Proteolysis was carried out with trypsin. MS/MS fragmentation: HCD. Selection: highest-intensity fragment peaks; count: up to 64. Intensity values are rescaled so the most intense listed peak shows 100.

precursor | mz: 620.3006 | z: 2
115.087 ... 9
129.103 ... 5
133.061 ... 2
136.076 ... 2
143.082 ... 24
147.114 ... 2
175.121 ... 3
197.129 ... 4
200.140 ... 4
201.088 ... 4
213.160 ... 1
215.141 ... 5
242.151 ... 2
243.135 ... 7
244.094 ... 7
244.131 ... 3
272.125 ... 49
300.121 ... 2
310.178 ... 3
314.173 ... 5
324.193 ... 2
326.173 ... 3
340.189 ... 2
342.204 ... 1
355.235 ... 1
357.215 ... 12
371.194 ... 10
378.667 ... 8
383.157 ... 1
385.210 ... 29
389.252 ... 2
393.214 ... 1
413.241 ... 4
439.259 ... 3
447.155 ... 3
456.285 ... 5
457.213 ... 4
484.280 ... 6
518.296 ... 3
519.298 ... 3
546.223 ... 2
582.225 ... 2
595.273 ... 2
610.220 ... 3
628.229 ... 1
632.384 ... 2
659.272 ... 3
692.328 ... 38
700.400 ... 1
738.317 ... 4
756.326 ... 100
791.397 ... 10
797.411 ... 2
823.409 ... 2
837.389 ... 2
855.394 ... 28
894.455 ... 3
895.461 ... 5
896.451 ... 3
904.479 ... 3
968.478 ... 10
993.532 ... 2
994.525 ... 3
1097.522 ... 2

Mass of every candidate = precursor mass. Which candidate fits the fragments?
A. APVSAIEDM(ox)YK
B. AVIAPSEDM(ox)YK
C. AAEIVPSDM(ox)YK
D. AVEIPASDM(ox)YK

AAEIVPSDM(ox)YK (C). b and y ions matched in the spectrum: 3 for A, 4 for B, 13 for C and 5 for D.

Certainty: 99%
Peak identities: 115.087 [a2+], 129.103 [y1-H2O+], 136.076 [Y immonium], 143.082 [b2+], 147.114 [y1+], 197.129 [int VP], 201.088 [int AE], 213.160 [int IV], 215.141 [int EI-CO], 243.135 [int EI], 244.131 [a3+], 272.125 [b3+], 300.121 [int PSD], 310.178 [y2+], 314.173 [int AEI], 324.193 [int EIV-H2O], 342.204 [int EIV], 357.215 [a4+], 378.667 [y6++], 385.210 [b4+], 393.214 [y3-CH4SO+], 413.241 [int AEIV], 439.259 [int EIVP], 447.155 [int PSDM(ox)], 456.285 [a5+], 457.213 [y3+], 484.280 [b5+], 595.273 [y5-CH4SO+], 610.220 [int PSDM(ox)Y], 659.272 [y5+], 692.328 [y6-CH4SO+], 738.317 [y6-H2O+], 756.326 [y6+], 791.397 [y7-CH4SO+], 837.389 [y7-H2O+], 855.394 [y7+], 904.479 [y8-CH4SO+], 968.478 [y8+], 1097.522 [y9+]